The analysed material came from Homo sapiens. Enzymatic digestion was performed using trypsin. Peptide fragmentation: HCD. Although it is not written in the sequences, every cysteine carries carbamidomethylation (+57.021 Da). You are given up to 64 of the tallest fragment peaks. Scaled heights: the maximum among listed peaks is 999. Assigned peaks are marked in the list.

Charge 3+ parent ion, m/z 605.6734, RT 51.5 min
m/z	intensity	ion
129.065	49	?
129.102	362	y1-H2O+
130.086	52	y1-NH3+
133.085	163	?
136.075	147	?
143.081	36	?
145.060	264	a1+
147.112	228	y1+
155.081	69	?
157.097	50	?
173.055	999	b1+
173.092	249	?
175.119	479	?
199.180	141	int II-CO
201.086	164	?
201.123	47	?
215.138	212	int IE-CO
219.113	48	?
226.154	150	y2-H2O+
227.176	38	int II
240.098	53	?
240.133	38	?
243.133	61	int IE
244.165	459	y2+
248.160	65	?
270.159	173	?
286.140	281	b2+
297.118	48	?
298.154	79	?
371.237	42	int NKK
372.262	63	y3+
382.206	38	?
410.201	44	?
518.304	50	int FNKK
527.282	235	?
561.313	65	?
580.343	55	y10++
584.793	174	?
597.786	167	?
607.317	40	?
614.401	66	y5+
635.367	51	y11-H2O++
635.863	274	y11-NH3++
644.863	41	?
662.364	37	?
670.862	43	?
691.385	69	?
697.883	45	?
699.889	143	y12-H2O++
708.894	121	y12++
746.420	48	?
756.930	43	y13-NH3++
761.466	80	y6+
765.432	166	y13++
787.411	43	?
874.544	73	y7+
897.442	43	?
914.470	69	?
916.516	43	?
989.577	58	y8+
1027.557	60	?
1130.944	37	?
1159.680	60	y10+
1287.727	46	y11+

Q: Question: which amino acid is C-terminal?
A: Lysine, written K.

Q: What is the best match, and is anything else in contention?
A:
1. (carb)-EIIEQGIDLFNKKPK	confident

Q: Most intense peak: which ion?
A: m/z 173.055 is due to b1+, that is, the first residue (E), charge 1+.

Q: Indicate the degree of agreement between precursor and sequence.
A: Calculated m/z: 605.6719; error: +2.5 ppm.